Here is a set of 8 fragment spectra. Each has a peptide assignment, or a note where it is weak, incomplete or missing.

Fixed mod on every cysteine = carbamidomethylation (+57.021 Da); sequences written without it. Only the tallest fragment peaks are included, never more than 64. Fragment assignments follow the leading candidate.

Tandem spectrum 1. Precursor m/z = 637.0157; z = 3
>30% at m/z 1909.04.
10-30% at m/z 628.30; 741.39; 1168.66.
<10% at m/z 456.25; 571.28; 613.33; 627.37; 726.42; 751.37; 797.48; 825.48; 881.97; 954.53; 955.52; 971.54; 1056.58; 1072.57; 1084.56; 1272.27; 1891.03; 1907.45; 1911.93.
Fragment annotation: y4 (456.25), y5 (571.28), b5 (613.33), y6 (628.30), b6 (726.42), y7 (741.39), a7 (797.48), b7 (825.48), b15(2+) (881.97), b8 (954.53), y8 (955.52), y9 (1084.56), b9 (1168.66), prec (1909.04)
Candidate peptides: {"IDRLDLVEK[+86.0368]IGDTHAK": "probable, 90%"}
Elemental formula: C83H141N23O28; Calculated monoisotopic mass: 1908.0316 Da; Intensity explained: 90%; Protein match: Extracellular superoxide dismutase [Cu-Zn] (Sod3, O09164); Location: 39-54; Taxon: Mus musculus

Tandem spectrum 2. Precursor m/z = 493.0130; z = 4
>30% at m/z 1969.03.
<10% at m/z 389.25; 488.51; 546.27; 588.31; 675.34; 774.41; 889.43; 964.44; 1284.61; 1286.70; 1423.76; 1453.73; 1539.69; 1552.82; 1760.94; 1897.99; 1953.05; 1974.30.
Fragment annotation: y3 (389.25), prec-H2O(4+) (488.51), b5 (546.27), y10 (1286.70), y11 (1423.76), y14 (1760.94), y15 (1897.99), prec (1969.03)
Candidate peptides: {"AHVTHHSRPEDK[+86.0368]VTLR": "unlikely, 30%"}

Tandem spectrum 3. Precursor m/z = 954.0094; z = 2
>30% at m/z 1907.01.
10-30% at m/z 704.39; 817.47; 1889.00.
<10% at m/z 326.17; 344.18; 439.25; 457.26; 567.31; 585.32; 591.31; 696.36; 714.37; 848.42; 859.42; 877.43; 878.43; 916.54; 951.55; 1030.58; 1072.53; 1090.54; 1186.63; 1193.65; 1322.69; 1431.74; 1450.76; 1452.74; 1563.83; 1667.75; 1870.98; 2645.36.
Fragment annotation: b2-H2O (326.17), b2 (344.18), b3-H2O (439.25), b3 (457.26), b4-H2O (567.31), b4 (585.32), y5 (591.31), b5-H2O (696.36), y6 (704.39), b5 (714.37), y7 (817.47), b6-H2O (859.42), b6 (877.43), b6 isotope (878.43), y8 (916.54), y9 (1030.58), b8-H2O (1072.53), b8 (1090.54), y10 (1193.65), y11 (1322.69), b11 (1431.74), y12 (1450.76), y13 (1563.83), prec (1907.01)
Candidate peptides: {"EK[+86.0368]IQEYNVLLDTLSR": "probable, 90%"}
Elemental formula: C84H139N21O29; Calculated monoisotopic mass: 1906.0048 Da; Intensity explained: 90%; Protein match: Alpha-2-macroglobulin receptor-associated protein (Lrpap1, P55302); Location: 184-198; Taxon: Mus musculus

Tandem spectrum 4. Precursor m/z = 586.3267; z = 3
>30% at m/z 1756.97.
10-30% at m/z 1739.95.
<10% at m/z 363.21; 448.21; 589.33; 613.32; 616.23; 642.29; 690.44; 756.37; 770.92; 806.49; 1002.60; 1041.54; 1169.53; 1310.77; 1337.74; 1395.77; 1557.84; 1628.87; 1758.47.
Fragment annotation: b3 (363.21), y4 (448.21), y6 (642.29), b9 (1002.60), y12 (1337.74), y14 (1557.84), y15 (1628.87), prec (1756.97)
Candidate peptides: {"KAYGLALAK[+86.0368]LGHASDR": "unlikely, 35%"}

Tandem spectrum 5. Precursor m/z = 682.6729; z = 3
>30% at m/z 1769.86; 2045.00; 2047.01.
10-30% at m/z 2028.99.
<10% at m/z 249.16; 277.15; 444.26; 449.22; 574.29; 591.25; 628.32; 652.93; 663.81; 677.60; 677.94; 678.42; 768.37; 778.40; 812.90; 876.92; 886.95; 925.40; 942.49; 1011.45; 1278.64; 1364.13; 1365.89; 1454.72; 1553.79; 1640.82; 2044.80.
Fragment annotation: a2 (249.16), b2 (277.15), y6(2+) (449.22), b5-H2O (574.29), y15(3+) (628.32), y10(2+) (663.81), y5 (768.37), y14-NH3(2+) (876.92), y7 (1011.45), b11 (1278.64), y11 (1454.72), y12 (1553.79), y13 (1640.82), y14 (1769.86)
Candidate peptides: {"YLESVKPFANEDEYK[+86.0368]K": "probable, 85%"}
Elemental formula: C94H140N20O31; Calculated monoisotopic mass: 2044.9993 Da; Intensity explained: 27%; Protein match: Peroxisomal carnitine O-octanoyltransferase (Crot, Q9DC50); Location: 35-50; Taxon: Mus musculus

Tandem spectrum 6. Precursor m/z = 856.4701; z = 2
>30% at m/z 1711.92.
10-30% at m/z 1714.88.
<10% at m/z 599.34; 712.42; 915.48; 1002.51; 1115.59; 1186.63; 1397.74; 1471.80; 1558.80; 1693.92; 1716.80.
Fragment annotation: b11 (1397.74)
Candidate peptides: {"HTISK[+86.0368]FLQENLAPK": "unlikely, 25%", "HTISKFLQENLAPK[+86.0368]": "unlikely, 5%"}

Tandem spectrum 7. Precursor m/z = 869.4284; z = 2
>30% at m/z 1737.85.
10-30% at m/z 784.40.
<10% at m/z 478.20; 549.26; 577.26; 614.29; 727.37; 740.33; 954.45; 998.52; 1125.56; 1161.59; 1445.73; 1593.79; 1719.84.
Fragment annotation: b5 (478.20), a6 (549.26), b6 (577.26), y5 (614.29), y6 (727.37), b7 (740.33), y7 (784.40), b8 (954.45), y8 (998.52), y9 (1161.59), y13 (1593.79), prec (1737.85)
Candidate peptides: {"GSFGEVYK[+86.0368]GIDNHTK": "probable, 90%"}
Elemental formula: C77H116N20O26; Calculated monoisotopic mass: 1736.8370 Da; Intensity explained: 94%; Protein match: Serine/threonine-protein kinase 25 (Stk25, Q9Z2W1); Location: 29-43; Taxon: Mus musculus

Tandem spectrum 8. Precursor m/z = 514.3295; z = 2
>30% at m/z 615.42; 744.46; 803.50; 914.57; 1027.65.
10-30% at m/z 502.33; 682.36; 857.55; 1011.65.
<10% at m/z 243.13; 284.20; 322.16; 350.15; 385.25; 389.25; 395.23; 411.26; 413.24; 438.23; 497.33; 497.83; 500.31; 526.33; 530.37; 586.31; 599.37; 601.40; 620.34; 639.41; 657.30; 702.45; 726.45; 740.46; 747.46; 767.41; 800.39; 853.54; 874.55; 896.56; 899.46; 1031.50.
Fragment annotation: int. IE (243.13), b3 (284.20), a4 (385.25), y2 (389.25), b4-H2O (395.23), b4 (413.24), y3 (502.33), b5 (526.33), y4 (615.42), b6 (639.41), y5-H2O (726.45), y5 (744.46), b7 (853.54), y6 (857.55), y7-H2O (896.56), y7 (914.57), prec (1027.65)
Candidate peptides: {"IGIEIIK[+86.0368]R": "probable, 90%"}
Elemental formula: C47H86N12O13; Calculated monoisotopic mass: 1026.6437 Da; Intensity explained: 64%; Protein match: 60 kDa heat shock protein, mitochondrial (Hspd1, P63038); Location: 463-470; Taxon: Mus musculus

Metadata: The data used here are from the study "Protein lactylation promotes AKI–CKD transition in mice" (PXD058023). Species: Mus musculus. Digestion of the proteins employed trypsin. Measurements were performed with timsTOF Pro as the instrument. Where isotope peaks gave a fragment's charge, it was converted to its singly charged m/z.